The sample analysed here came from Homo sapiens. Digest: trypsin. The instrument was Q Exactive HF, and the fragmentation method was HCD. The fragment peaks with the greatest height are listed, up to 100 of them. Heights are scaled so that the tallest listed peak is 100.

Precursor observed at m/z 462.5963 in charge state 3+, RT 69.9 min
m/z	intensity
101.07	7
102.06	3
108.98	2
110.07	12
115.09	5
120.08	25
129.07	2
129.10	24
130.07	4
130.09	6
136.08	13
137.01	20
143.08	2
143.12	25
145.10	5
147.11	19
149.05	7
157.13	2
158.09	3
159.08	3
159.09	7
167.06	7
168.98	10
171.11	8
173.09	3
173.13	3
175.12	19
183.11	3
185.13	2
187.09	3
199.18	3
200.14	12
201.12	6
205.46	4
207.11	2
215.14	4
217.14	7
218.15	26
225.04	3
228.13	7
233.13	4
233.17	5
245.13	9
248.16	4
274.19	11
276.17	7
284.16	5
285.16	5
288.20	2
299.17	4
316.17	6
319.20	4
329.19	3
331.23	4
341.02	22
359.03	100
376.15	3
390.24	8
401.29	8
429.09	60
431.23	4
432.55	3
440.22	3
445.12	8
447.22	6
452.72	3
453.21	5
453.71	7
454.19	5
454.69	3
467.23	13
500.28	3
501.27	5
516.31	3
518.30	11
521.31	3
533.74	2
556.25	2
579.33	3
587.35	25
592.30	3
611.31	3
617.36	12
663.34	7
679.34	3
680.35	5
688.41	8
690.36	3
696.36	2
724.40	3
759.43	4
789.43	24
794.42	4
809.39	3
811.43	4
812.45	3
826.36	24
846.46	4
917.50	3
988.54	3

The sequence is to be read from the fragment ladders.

Precursor: m/z 462.5963; charge: 3+; neutral mass: 1384.767 Da.

Starting from water plus a proton (19.018), the y series reads from the C-terminus:
y1 147.11: +128.09 = K
y2 248.16: +101.05 = T
y3 319.20: +71.04 = A
y4 390.24: +71.04 = A
y5 518.30: +128.06 = Q
y6 617.36: +99.06 = V
y7 688.41: +71.05 = A
y8 759.43: +71.02 = A
y9 846.46: +87.03 = S
y10 917.50: +71.04 = A
y11 988.54: +71.04 = A
Whole peptide (MH+) minus the last y ion: 397.23 = a stretch of undetermined residues

b ions in order from the N-terminus, measured from a proton (1.007):
b2 171.11: +170.10 = a gap consistent with A + V, or G + L/I
b3 285.16: +114.05 = N

The complement of y 988.54 lies 113.08 from b 285.16: L/I

Sequence with mass gaps: <gap 170.10>NLAASAAVQAATK. L stands for leucine or isoleucine, which have the same mass.

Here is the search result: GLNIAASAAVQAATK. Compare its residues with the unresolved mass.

170.10 = GL (calculated 170.106)
Total: 1384.767 Da calculated, 1384.767 Da from the precursor.

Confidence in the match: 99%
Fragment assignments: 147.11 = y1; 248.16 = y2; 319.20 = y3; 390.24 = y4; 518.30 = y5; 617.36 = y6; 688.41 = y7; 759.43 = y8; 846.46 = y9; 917.50 = y10; 988.54 = y11; 171.11 = b2; 285.16 = b3; 129.10 = y1-H2O; 130.09 = y1-NH3; 500.28 = y5-H2O; 501.27 = y5-NH3; 143.12 = a2; 101.07 = Imm-Q